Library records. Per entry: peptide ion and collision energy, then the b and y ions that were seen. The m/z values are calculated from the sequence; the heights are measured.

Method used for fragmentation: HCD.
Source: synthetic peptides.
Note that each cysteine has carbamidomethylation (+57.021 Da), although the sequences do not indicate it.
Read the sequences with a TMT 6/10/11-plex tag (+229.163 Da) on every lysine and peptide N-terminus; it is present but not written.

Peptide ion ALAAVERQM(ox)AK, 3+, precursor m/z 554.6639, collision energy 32
301.207(1000) "b1"
376.276(1000) "y1"
414.291(500) "b2"
439.758(500) "y5^2+"
447.313(1000) "y2"
470.793(1000) "b7^2+"
485.328(500) "b3"
556.366(1000) "b4"
624.850(500) "y9^2+"
655.434(1000) "b5"
681.392(500) "y10^2+"
784.477(1000) "b6"

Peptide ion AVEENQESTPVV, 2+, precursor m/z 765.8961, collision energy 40
118.086(20) "y1"
217.155(240) "y2"
301.207(550) "b1"
314.207(690) "y3"
400.276(1000) "b2"
415.255(50) "y4"
529.318(960) "b3"
658.361(910) "b4"
772.404(710) "b5"
900.462(520) "b6"
1002.474(50) "y9"
1029.505(410) "b7"
1116.537(180) "b8"

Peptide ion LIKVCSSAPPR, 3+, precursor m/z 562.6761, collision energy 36
175.119(410) "y1"
272.172(60) "y2"
343.254(310) "b1"
369.224(250) "y3"
407.302(290) "b3^2+"
440.262(100) "y4"
456.338(170) "b2"
456.836(280) "b4^2+"
527.294(130) "y5"
536.851(170) "b5^2+"
580.367(190) "b6^2+"
614.326(130) "y6"
615.845(250) "y9^2+"
623.883(720) "b7^2+"
659.402(1000) "b8^2+"
672.387(430) "y10^2+"
707.928(50) "b9^2+"
774.356(240) "y7"
873.425(170) "y8"
1317.797(20) "b8"

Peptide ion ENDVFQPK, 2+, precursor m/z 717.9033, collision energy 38
359.213(190) "b1"
376.276(130) "y1"
473.256(80) "b2"
473.328(1000) "y2"
588.283(690) "b3"
601.387(70) "y3"
687.351(210) "b4"
748.456(80) "y4"
834.419(170) "b5"
847.524(70) "y5"
962.478(170) "b6"
1076.594(20) "y7"

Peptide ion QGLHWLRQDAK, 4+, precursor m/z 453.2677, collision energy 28
333.200(240) "b4^2+"
358.229(30) "b1"
374.224(30) "b7^3+"
376.276(90) "y1"
415.250(220) "b2"
423.753(50) "y5^2+"
426.240(70) "b5^2+"
428.245(290) "y8^3+"
447.313(170) "y2"
455.253(220) "b9^3+"
465.940(10) "y9^3+"
478.932(20) "b10^3+"
480.295(370) "y6^2+"
482.782(30) "b6^2+"
528.334(460) "b3"
560.833(10) "b7^2+"
562.340(30) "y3"
573.335(1000) "y7^2+"
641.865(140) "y8^2+"
665.393(60) "b4"
682.375(20) "b9^2+"
690.398(20) "y4"
726.917(20) "y10^2+"

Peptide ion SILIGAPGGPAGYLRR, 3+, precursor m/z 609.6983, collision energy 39
166.114(10) "y2^2+"
175.119(540) "y1"
222.656(10) "y3^2+"
304.187(20) "y4^2+"
317.202(270) "b1"
331.220(20) "y2"
332.698(50) "y5^2+"
416.743(290) "y7^2+"
430.286(500) "b2"
444.304(30) "y3"
445.254(210) "y8^2+"
473.764(60) "y9^2+"
522.291(1000) "y10^2+"
543.370(970) "b3"
557.809(90) "y11^2+"
586.320(180) "y12^2+"
607.367(30) "y4"
642.862(110) "y13^2+"
656.454(300) "b4"
664.389(70) "y5"
699.404(90) "y14^2+"
713.476(850) "b5"
735.426(30) "y6"
755.946(60) "y15^2+"
784.513(490) "b6"
826.988(90) "b15^2+"
832.479(60) "y7"
889.500(30) "y8"
938.587(30) "b8"
946.522(70) "y9"
995.609(40) "b9"
1043.574(100) "y10"
1171.633(30) "y12"

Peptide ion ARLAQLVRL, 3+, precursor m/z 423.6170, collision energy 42
132.102(47) "y1"
229.158(412) "b2^2+"
285.700(35) "b3^2+"
288.203(118) "y2"
301.207(271) "b1"
321.218(165) "b4^2+"
385.248(1000) "b5^2+"
387.271(588) "y3"
441.790(318) "b6^2+"
457.308(24) "b2"
491.324(129) "b7^2+"
628.414(129) "y5"
641.430(47) "b4"
699.451(271) "y6"
769.488(106) "b5"
812.535(59) "y7"
882.572(35) "b6"

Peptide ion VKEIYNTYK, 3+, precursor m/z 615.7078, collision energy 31
376.276(333) "y1"
408.273(889) "b3^2+"
464.815(1000) "b4^2+"
539.339(444) "y2"
546.347(778) "b5^2+"
603.368(667) "b6^2+"
640.387(444) "y3"
653.892(444) "b7^2+"
735.424(111) "b8^2+"
754.430(444) "y4"
758.942(333) "y8^2+"
917.493(556) "y5"
1030.577(111) "y6"

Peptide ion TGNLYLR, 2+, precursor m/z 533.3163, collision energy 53
175.119(580) "y1"
288.203(70) "y2"
331.218(120) "b1"
388.239(230) "b2"
451.266(30) "y3"
502.282(1000) "b3"
564.350(20) "y4"
615.366(120) "b4"
735.415(20) "y6"

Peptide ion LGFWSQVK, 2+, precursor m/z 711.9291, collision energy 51
343.254(650) "b1"
376.276(480) "y1"
400.276(1000) "b2"
475.344(160) "y2"
547.344(440) "b3"
603.403(40) "y3"
690.435(70) "y4"
733.423(90) "b4"
820.456(60) "b5"
948.514(10) "b6"

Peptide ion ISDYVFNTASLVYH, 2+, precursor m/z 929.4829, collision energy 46
156.077(1000) "y1"
319.140(160) "y2"
343.254(180) "b1"
418.208(10) "y3"
430.286(70) "b2"
545.313(910) "b3"
708.377(580) "b4"
807.445(470) "b5"
954.513(120) "b6"
1068.556(60) "b7"
1169.604(10) "b8"

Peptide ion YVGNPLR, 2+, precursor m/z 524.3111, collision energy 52
175.119(1000) "y1"
288.203(30) "y2"
385.256(170) "y3"
393.234(860) "b1"
492.302(380) "b2"
499.299(30) "y4"
549.323(660) "b3"
556.320(70) "y5"
655.389(60) "y6"
663.366(520) "b4"
760.419(10) "b5"

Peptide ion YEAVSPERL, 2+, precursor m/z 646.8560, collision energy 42
132.102(127) "y1"
288.203(273) "y2"
393.234(291) "b1"
514.298(91) "y4"
522.276(636) "b2"
581.309(146) "b8^2+"
593.313(1000) "b3"
601.330(146) "y5"
692.382(600) "b4"
771.436(255) "y7"
779.414(509) "b5"
900.479(200) "y8"
1005.509(146) "b7"

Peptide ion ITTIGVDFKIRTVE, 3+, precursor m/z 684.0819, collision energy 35
148.060(40) "y1"
247.129(20) "y2"
343.254(190) "b1"
444.302(60) "b2"
487.813(30) "y6^2+"
504.278(40) "y4"
545.350(140) "b3"
561.348(1000) "y7^2+"
617.362(40) "y5"
618.861(50) "y8^2+"
658.434(90) "b4"
668.395(20) "y9^2+"
696.906(80) "y10^2+"
715.455(150) "b5"
717.442(160) "b9^2+"
753.448(40) "y11^2+"
773.984(50) "b10^2+"
803.972(60) "y12^2+"
814.524(40) "b6"
854.496(230) "y13^2+"
929.551(250) "b7"
974.620(10) "y6"
1121.688(20) "y7"
1236.715(20) "y8"
1392.805(30) "y10"